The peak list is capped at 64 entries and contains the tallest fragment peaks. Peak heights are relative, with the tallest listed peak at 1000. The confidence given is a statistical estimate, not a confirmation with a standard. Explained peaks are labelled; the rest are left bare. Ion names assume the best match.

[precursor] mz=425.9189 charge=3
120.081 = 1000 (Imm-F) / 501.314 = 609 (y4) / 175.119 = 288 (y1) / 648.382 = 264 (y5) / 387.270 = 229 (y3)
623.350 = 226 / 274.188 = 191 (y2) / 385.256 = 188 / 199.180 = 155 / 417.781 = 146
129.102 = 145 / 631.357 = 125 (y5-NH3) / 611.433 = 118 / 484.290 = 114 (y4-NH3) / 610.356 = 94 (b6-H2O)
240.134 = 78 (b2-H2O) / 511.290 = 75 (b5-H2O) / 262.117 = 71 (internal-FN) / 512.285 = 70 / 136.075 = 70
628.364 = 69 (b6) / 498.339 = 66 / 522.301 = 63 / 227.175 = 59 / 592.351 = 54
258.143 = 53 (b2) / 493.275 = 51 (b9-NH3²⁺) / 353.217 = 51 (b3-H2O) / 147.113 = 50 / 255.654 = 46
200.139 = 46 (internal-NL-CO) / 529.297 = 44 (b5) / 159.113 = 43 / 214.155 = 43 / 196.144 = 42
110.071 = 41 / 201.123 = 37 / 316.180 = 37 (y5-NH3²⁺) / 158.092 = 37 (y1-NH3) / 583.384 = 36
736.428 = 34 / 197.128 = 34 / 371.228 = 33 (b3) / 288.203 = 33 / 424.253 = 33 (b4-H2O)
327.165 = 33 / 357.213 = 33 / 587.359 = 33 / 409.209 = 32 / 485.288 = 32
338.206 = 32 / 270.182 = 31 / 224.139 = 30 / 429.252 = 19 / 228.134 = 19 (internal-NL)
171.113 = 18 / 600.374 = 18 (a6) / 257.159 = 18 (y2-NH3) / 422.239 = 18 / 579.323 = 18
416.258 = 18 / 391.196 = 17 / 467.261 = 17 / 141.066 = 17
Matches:
  EKLASVFNLVR (prob. 0.99)
PTMs: none
Monoisotopic mass: 1274.7347 Da
Precursor mass error: +0.2 ppm
Matched intensity: 62%
Cleavages seen: 8 of 10
Neutral mass: 1274.735 Da
Order not shown by the fragments: E1-K2, A4-S5

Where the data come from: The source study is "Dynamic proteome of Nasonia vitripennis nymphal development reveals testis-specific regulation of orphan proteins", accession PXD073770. Sample from Nasonia vitripennis. Digest: trypsin. Instrument | Q Exactive HF.